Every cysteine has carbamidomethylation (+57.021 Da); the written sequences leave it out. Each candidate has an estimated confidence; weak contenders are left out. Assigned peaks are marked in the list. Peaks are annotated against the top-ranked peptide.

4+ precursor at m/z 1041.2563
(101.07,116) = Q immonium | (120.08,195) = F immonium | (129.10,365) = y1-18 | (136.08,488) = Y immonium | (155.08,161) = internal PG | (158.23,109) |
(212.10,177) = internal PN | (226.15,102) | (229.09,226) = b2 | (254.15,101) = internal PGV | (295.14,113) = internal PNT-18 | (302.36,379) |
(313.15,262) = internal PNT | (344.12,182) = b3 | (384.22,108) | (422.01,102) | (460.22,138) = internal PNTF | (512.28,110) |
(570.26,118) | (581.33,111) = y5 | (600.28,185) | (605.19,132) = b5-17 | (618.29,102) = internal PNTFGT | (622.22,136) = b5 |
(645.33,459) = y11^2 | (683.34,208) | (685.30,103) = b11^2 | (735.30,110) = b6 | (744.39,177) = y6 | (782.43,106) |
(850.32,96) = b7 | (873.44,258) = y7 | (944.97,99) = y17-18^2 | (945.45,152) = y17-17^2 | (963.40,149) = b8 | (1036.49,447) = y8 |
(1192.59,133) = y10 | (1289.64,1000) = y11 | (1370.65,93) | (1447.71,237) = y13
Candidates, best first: {"NNDYDLDLKYDYLVVGVGAQPNTFGTPGVYEYSSFLK": "strong"}
Modified residues: none | Elemental formula: C192H277N43O61 | Matched intensity: 80% | Backbone bonds with an ion: 14 of 36 | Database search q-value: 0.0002 | Protein match: External NADH-ubiquinone oxidoreductase 1, mitochondrial (NDE1, P40215) | Taxon: Saccharomyces cerevisiae | Order not fixed by the main ion series: Y4-D5, K9-D11, Y12-F24, G25-T26, G28-V29, S33-K37

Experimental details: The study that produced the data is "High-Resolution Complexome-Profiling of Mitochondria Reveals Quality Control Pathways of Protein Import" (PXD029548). Origin (species): Saccharomyces cerevisiae. Mitochondria (1 mg) isolated by differential centrifugation, solubilised in 1% digitonin, separated by blue native gradient PAGE, cryo-sliced (300 µm); slices digested and analysed by LC-MS/MS on an Orbitrap Exploris 480. Sample details: material: isolated mitochondria; extract: digitonin-solubilised protein complexes, blue native gel slice; fraction: gel slice 113. For digestion, trypsin was used. Note that the instrument was Orbitrap Exploris 480.